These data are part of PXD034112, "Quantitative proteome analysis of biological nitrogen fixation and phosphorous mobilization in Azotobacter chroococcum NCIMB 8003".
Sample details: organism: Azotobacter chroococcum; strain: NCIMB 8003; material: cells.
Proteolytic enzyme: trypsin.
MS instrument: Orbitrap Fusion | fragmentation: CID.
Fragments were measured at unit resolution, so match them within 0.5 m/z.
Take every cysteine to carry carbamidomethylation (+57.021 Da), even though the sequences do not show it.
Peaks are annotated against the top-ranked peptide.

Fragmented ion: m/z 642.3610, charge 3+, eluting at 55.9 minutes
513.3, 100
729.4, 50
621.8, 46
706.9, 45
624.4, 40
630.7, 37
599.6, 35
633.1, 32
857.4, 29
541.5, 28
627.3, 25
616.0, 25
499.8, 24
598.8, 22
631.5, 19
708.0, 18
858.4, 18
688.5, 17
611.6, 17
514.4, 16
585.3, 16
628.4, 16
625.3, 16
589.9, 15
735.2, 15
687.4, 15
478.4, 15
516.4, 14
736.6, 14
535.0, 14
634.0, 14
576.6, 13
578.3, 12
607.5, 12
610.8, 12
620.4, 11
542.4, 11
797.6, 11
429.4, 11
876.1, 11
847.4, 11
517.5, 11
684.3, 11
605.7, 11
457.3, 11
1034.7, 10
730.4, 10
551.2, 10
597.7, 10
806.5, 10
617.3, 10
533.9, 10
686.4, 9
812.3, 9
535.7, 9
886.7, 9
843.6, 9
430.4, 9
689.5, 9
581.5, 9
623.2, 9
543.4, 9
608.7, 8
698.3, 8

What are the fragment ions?
| m/z | ion |
|---|---|
| 513.3 | y_5+ |
| 729.4 | y_7+ |
| 624.4 | y_6-H2O+ |
| 857.4 | y_8+ |
| 598.8 | b_12++ |
| 858.4 | y_8+ M+1 |
| 585.3 | y_11++ |
| 478.4 | b_10++ |
| 535.0 | b_11++ |
| 876.1 | b_18++ |
| 847.4 | b_17++ |
| 457.3 | b_5+ |
| 730.4 | y_7+ M+1 |

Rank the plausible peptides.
{"SGKIAGLEQALQSEPLAGR": 0.99}

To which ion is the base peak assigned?
mz=513.3; ion=y_5+; description=the last 5 residues (PLAGR), charge 1+

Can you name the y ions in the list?
y5, y7, y8 and y11.

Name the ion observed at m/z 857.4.
The peak at m/z 857.4 is assigned to y_8+, which represents the last 8 residues (QSEPLAGR), charge 1+.